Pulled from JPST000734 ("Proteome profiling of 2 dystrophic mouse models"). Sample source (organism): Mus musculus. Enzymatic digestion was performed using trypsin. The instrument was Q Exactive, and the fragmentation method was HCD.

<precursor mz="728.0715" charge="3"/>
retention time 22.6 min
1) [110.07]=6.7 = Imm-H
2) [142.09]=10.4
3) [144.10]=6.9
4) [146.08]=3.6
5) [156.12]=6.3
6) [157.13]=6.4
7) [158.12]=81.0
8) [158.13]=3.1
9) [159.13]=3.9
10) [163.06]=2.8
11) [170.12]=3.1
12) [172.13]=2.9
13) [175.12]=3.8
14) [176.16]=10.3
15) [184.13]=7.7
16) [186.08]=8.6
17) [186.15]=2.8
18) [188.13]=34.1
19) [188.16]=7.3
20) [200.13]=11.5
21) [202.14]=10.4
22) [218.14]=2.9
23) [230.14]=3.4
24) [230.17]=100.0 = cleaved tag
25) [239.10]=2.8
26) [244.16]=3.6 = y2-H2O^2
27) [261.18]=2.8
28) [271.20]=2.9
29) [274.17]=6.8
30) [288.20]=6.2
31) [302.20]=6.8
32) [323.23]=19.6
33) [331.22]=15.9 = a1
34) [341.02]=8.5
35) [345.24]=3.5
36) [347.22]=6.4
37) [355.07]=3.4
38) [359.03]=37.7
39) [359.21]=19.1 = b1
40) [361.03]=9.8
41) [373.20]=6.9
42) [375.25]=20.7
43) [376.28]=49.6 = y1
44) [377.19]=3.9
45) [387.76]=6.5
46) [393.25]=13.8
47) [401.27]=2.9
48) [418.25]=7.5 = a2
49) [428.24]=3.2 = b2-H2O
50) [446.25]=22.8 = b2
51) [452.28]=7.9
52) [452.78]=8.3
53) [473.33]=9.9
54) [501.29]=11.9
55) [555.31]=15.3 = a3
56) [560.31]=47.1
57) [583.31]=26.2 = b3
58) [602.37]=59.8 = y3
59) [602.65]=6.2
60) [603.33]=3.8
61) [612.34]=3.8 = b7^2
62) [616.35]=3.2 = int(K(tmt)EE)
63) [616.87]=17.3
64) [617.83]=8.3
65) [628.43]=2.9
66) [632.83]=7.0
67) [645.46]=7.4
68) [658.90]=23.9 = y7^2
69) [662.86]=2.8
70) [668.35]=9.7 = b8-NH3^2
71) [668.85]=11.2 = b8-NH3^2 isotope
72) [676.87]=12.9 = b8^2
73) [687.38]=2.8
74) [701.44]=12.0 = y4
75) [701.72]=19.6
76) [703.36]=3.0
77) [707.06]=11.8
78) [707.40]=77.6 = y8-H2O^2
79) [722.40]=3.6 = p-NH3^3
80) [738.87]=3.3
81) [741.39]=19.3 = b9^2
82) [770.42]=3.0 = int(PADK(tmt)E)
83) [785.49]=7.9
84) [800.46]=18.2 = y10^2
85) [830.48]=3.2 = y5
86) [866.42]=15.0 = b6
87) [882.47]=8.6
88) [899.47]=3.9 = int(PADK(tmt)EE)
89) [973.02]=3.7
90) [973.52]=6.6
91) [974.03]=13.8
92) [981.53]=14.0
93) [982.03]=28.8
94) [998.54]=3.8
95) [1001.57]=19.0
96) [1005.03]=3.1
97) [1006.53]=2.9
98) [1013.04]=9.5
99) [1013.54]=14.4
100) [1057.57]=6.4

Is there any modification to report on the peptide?
Yes. Reportable: a TMT 6/10/11-plex tag on the N-terminus, a TMT 6/10/11-plex tag on K7 and a TMT 6/10/11-plex tag on K13.

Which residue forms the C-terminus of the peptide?
It is lysine (K).

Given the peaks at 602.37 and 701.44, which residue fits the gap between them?
Gap: 99.07 | Match: valine (V) | Residue mass: 99.07

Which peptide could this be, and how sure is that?
(tmt)-ESHPADK(tmt)EEVPEK(tmt), 99%

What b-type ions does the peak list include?
b1, b2, b3, b6, b7, b8 and b9.

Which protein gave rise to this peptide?
DnaJ homolog subfamily C member 16 (Dnajc16, Q80TN4), residues 565 to 577.